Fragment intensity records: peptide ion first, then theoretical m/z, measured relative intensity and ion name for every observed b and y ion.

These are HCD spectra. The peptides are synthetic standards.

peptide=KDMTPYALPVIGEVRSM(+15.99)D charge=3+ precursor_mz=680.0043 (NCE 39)
134.045;16 = y1
244.129;21 = b2
281.080;4 = y2
368.112;5 = y3
375.170;9 = b3
404.189;9 = b7++
476.217;23 = b4
509.257;5 = b9++
524.213;9 = y4
573.270;18 = b5
616.321;4 = y11++
623.282;36 = y5
736.333;34 = b6
752.324;20 = y6
807.371;80 = b7
809.346;100 = y7
920.455;71 = b8
922.430;70 = y8
1021.498;16 = y9
1116.576;20 = b10
1118.551;20 = y10
1229.660;5 = b11

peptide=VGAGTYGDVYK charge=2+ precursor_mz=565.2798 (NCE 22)
147.113;11 = y1
157.097;60 = b2
228.134;39 = b3
285.156;15 = b4
310.176;13 = y2
386.203;11 = b5
409.245;7 = y3
423.206;5 = y7++
451.716;3 = y8++
487.235;25 = y9++
515.746;15 = y10++
524.271;3 = y4
549.267;7 = b6
581.293;38 = y5
721.315;4 = b8
744.356;63 = y6
820.384;5 = b9
845.404;32 = y7
902.425;83 = y8
973.463;52 = y9
983.447;4 = b10
1030.484;100 = y10

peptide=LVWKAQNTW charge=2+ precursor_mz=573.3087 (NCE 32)
205.097;72 = y1
213.160;70 = b2
306.145;39 = y2
399.239;8 = b3
420.188;7 = y3
420.740;2 = b7++
471.264;3 = b8++
516.767;1 = y8++
527.334;4 = b4
548.246;7 = y4
598.371;13 = b5
619.283;8 = y5
726.430;13 = b6
747.378;31 = y6
840.473;14 = b7
933.458;100 = y7
941.520;8 = b8
1032.526;8 = y8

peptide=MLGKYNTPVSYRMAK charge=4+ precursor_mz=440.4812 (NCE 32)
147.113;14 = y1
245.132;9 = b2
317.841;6 = y8+++
334.681;2 = y5++
349.190;10 = y3
378.197;11 = y6++
427.731;7 = y7++
476.258;58 = y8++
486.590;8 = y12+++
505.292;7 = y4
505.598;16 = y13+++
526.781;14 = y9++
543.292;10 = y14+++
583.803;10 = y10++
665.335;30 = y11++
668.355;16 = y5
707.354;2 = b6
729.382;3 = y12++
755.387;100 = y6
757.893;12 = y13++
854.455;29 = y7
951.508;52 = y8
1052.556;6 = y9
1166.599;3 = y10
1329.662;1 = y11

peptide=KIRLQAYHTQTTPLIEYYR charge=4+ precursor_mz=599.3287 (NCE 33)
175.119;34 = y1
251.126;2 = y3++
338.182;17 = y2
371.217;2 = b9+++
372.190;3 = y5++
398.287;2 = b3
413.903;6 = b10+++
437.269;1 = b7++
447.586;6 = b11+++
477.258;18 = y7++
481.269;5 = b12+++
501.246;56 = y3
505.798;14 = b8++
556.322;13 = b9++
578.306;2 = y9++
620.352;19 = b10++
630.288;100 = y4
670.875;11 = b11++
686.377;2 = b17+++
710.467;2 = b6
721.399;29 = b12++
743.372;66 = y5
769.926;4 = b13++
826.468;22 = b14++
856.456;13 = y6
873.531;5 = b7
883.010;2 = b15++
947.531;1 = b16++
953.509;22 = y7
1010.589;4 = b8
1111.637;1 = b9

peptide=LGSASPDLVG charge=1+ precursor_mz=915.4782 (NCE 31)
171.113;4 = b2
175.108;4 = y2
258.145;16 = b3
288.192;10 = y3
329.182;7 = b4
416.214;19 = b5
500.271;100 = y5
587.304;16 = y6
628.294;23 = b7
741.378;27 = b8
840.446;18 = b9

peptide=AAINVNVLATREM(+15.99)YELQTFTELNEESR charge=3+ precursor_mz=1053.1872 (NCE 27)
143.081;8 = b2
175.119;16 = y1
256.166;22 = b3
262.151;22 = y2
370.208;37 = b4
391.194;15 = y3
469.277;49 = b5
520.236;14 = y4
583.320;15 = b6
634.279;34 = y5
682.388;34 = b7
700.372;7 = b13++
747.363;44 = y6
781.903;4 = b14++
795.472;8 = b8
846.425;19 = b15++
866.509;7 = b9
876.406;47 = y7
902.967;7 = b16++
966.996;8 = b17++
977.453;86 = y8
1017.520;10 = b18++
1096.002;10 = y17++
1123.658;7 = b11
1124.522;75 = y9
1146.526;29 = y18++
1182.045;27 = y19++
1225.570;93 = y10
1238.587;78 = y20++
1288.121;30 = y21++
1345.142;100 = y22++
1353.628;41 = y11
1384.184;4 = b24++
1394.677;32 = y23++
1399.736;8 = b13
1448.705;4 = b25++
1451.698;36 = y24++
1466.712;16 = y12
1508.240;4 = y25++
1562.800;7 = b14
1595.755;5 = y13
1691.842;8 = b15
1804.926;5 = b16

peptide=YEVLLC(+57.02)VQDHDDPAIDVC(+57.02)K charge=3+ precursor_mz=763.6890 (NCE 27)
136.075;36 = imm. Y
147.113;4 = y1
293.113;100 = b2
307.143;18 = y2
392.182;40 = b3
406.212;12 = y3
505.266;10 = b4
521.239;14 = y4
585.266;2 = y10++
618.350;2 = b5
634.323;4 = y5
642.780;2 = y11++
706.809;5 = y12++
756.343;14 = y13++
802.413;29 = y7
836.359;50 = y14++
892.901;66 = y15++
917.440;5 = y8
949.443;61 = y16++
998.977;63 = y17++
1032.467;4 = y9
1063.498;10 = y18++
1169.526;4 = y10
1284.552;4 = y11
1412.611;2 = y12